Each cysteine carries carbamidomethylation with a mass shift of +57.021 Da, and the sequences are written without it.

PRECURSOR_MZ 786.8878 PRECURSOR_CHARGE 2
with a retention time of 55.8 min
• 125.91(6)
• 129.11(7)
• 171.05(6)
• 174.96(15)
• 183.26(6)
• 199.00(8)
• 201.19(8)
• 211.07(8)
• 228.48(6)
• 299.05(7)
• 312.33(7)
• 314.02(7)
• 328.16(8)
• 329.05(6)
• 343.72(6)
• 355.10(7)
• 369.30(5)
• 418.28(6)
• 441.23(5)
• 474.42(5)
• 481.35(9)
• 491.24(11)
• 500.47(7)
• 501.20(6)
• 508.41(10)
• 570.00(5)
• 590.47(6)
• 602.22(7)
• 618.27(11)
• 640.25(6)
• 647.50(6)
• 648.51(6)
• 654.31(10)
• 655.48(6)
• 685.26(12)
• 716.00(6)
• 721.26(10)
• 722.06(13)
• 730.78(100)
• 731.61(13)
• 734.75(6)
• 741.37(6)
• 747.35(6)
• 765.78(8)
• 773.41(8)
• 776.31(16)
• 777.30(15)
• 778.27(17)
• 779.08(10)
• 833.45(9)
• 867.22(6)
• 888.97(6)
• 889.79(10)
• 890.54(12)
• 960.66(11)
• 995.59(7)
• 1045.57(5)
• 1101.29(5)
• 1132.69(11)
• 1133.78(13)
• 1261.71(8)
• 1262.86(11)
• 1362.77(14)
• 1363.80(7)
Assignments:
* 174.96 = y1 +R
* 418.28 = y3 +GW
* 647.50 = y5 +TQ
* 776.31 = y6 +E
* 889.79 = y7 +I
* 960.66 = y8 +A
* 1132.69 = y10 +GD
* 1261.71 = y11 +E
* 1362.77 = y12 +T
* 730.78 = y13^2 +P
* 211.07 = b2 +IP
* 312.33 = b3 +T
* 441.23 = b4 +E
* 183.26 = a2
* 778.27 = precursor-H2O^2
* 1363.80 = y12 iso1
Matches:
1. IPTEGDAIETQGWR (99%)
Modified residues: none; Theoretical neutral mass: 1571.7580 Da; Intensity explained: 39%; Bonds covered: 10 of 13; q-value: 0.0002; Observed mass: 1571.761 Da; Order not fixed by the main ion series: G5-D6, T10-Q11, G12-W13

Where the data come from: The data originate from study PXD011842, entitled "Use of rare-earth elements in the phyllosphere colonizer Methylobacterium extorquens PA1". Taxonomy: Methylorubrum extorquens PA1. Sample details: strain: PA1; material: bacterial cells. Digestion: trypsin. Acquired on Orbitrap Fusion with HCD. Fragments were measured at unit resolution, so match them within 0.5 m/z.